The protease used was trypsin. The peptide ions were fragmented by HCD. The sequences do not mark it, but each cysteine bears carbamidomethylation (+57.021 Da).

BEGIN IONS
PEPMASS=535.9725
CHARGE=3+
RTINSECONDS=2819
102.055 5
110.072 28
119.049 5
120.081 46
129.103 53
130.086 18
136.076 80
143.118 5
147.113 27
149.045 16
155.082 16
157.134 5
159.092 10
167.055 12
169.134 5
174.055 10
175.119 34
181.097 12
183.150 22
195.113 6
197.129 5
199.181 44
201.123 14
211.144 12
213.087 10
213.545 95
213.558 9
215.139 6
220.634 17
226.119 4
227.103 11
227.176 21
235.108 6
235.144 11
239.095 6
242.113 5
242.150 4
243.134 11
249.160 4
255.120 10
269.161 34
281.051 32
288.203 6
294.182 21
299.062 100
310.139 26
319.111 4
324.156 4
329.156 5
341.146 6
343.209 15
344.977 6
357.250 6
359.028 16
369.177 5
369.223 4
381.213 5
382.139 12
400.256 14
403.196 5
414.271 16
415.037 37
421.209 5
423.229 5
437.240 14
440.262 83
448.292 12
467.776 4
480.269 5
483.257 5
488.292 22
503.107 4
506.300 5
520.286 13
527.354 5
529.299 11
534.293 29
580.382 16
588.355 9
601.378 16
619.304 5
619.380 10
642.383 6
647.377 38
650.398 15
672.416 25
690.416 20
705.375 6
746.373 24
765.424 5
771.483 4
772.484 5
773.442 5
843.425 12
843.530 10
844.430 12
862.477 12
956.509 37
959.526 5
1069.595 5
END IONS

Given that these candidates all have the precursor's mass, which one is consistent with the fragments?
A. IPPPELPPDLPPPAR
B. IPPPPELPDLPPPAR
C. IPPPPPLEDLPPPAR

A = IPPPELPPDLPPPAR. In terms of matched b and y ions, the counts are 15 for A, 12 for B and 10 for C.

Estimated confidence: near certain
Explained peaks:
- y1, 175.119
- y3, 343.209
- y4, 440.262
- y4 2+, 220.634
- y5 2+, 269.161
- y6, 650.398
- y7, 765.424
- y8, 862.477
- y9, 959.526
- y9 2+, 480.269
- b2, 211.144
- b5, 534.293
- b6, 647.377
- b9, 956.509
- b10, 1069.595
- y5-NH3, 520.286
- a2, 183.150
- a5, 506.300
- a6, 619.380
- PPD internal, 310.139
- PPE internal, 324.156
- PPPE internal, 421.209
- PPEL internal, 437.240
- imm E, 102.055